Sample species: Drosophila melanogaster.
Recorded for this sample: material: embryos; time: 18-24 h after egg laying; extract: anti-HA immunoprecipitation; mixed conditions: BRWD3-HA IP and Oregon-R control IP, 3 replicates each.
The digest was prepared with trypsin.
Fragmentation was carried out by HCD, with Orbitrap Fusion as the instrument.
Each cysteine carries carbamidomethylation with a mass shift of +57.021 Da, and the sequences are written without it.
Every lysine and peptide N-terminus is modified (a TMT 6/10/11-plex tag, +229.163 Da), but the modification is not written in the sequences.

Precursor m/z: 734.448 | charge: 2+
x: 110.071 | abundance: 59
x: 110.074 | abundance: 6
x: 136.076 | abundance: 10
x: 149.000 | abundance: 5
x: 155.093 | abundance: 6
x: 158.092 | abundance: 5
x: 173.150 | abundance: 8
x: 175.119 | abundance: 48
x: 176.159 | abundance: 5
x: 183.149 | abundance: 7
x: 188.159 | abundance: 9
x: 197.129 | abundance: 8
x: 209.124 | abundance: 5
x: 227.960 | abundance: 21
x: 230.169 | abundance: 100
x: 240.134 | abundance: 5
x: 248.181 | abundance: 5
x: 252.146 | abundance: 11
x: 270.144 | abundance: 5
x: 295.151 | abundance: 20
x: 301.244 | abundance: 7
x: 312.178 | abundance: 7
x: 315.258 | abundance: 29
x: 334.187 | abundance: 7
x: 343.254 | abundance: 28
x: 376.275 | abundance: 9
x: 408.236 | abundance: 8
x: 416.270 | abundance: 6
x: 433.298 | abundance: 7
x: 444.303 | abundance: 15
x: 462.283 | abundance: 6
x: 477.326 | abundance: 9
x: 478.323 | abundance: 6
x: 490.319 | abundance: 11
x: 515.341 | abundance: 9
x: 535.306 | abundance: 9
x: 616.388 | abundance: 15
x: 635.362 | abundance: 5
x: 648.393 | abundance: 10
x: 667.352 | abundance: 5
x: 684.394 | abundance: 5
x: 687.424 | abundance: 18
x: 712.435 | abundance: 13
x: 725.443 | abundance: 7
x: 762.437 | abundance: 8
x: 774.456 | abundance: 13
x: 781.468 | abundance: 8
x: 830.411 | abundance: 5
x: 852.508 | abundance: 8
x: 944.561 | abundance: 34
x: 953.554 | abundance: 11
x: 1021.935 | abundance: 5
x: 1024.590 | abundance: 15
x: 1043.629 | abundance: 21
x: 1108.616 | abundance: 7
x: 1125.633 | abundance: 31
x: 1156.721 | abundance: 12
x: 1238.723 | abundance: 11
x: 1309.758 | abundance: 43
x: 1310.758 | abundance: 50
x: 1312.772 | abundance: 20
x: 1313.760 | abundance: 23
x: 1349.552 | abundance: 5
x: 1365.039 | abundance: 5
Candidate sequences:
1. LTATASLGVIHR | 99%
Molecular formula: C62[13C]4H115N18[15N]O18
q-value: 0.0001
Residues whose order the peaks leave open: L7-G8
Peaks accounted for: imm(H) = 110.071, y1-NH3 = 158.092, y1 = 175.119, whole tag = 230.169, y2-NH3 = 295.151, y2 = 312.178, a1 = 315.258, b1 = 343.254, y3-NH3 = 408.236, b2 = 444.303, b3 = 515.341, b4 = 616.388, b5 = 687.424, precursor-H2O++ = 725.443, b6 = 774.456, y7 = 781.468, y8 = 852.508, b8 = 944.561, y9 = 953.554, y10 = 1024.590, b9 = 1043.629, y11-NH3 = 1108.616, y11 = 1125.633, b10 = 1156.721